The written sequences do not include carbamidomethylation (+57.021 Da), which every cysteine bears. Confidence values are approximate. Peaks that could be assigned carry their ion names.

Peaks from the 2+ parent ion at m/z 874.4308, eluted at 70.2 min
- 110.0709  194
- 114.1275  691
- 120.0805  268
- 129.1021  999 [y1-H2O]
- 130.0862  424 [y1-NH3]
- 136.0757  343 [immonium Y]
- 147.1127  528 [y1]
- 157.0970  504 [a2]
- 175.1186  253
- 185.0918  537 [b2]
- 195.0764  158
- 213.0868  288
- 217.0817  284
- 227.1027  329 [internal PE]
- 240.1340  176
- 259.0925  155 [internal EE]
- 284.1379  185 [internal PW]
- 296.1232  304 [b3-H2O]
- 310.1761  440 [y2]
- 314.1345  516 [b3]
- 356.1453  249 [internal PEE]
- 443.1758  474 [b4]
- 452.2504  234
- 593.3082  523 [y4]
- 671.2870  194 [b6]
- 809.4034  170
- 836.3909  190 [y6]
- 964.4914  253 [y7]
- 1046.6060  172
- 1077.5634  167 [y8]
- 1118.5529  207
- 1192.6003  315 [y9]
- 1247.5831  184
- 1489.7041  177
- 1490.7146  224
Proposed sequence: SPEEIDLKNEPWYK
Probability correct: 99%
Mods: none; Chemical formula: C80H118N18O26; Share of listed intensity explained: 67%; From protein: Sorbin and SH3 domain-containing protein 1 (SORBS1, Q9BX66); Protein's organism: Homo sapiens; Stretches of unproven order: S1-P2, N9-E10, P11-W12

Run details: The sample derives from Homo sapiens. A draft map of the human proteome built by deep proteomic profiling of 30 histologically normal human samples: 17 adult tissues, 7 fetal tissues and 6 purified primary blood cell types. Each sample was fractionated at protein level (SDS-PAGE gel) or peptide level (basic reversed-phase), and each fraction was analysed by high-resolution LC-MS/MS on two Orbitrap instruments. Experimental condition: clinical group: histologically normal; time: adult; material: rectum; extract: basic reversed-phase peptide fractionation; method: basic reversed-phase fractionation, LTQ Orbitrap Elite; fraction: 03. Peptide fragmentation: HCD.